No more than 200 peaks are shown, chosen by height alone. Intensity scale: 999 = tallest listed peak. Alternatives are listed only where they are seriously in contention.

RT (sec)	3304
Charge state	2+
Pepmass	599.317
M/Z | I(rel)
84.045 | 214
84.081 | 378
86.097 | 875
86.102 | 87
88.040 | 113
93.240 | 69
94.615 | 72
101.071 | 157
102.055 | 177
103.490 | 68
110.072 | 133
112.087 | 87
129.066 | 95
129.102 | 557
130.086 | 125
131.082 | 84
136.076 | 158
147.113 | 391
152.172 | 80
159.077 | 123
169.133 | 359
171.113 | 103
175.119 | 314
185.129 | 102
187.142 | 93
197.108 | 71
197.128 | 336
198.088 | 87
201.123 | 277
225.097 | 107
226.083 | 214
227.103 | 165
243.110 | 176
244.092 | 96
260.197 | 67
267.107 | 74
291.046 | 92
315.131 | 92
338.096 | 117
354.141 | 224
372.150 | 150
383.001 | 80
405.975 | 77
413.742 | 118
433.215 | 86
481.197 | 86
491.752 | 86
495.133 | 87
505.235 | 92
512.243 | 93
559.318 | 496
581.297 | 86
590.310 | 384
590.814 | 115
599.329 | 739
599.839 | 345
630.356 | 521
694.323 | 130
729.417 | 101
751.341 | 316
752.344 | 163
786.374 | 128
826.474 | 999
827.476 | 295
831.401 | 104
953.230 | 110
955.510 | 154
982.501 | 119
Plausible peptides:
* QNEPVAPSSLR - 0.99
Calculated mass: 1196.6149 Da
Share of listed intensity explained: 54%
Bond coverage: 6 of 10
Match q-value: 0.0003
Observed mass: 1196.619 Da
Stretches of unproven order: Q1-N2, P7-L10
Annotation: y(1) (175.119) | y(5) (559.318) | y(6) (630.356) | y(7) (729.417) | y(8) (826.474) | y(8)++ (413.742) | y(9) (955.510) | b(2) (243.110) | b(3) (372.150) | b(2)-H2O (225.097) | b(2)-NH3 (226.083) | b(3)-H2O (354.141) | a(1) (101.071) | parent-H2O++ (590.310) | int. PV-CO (169.133) | int. VA (171.113) | int. PV (197.128) | int. SL (201.123) | int. EP (227.103) | int. NE (244.092) | immonium E-H2O (84.045) | immonium L/I (86.097) | immonium E (102.055) | immonium R-NH3 (112.087) | parent-H2O++ isotope (590.814) | y(8) isotope (827.476)

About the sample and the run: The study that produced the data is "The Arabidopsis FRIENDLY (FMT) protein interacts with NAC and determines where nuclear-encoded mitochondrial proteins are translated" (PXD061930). Species sampled: Arabidopsis thaliana. The sample: material: seedlings; time: 8 days growth, 6 h biotin labelling; medium: liquid medium; extract: streptavidin-purified biotinylated proteins, on-bead trypsin digest. Proteins were cut into peptides with trypsin. The instrument was Q Exactive Plus.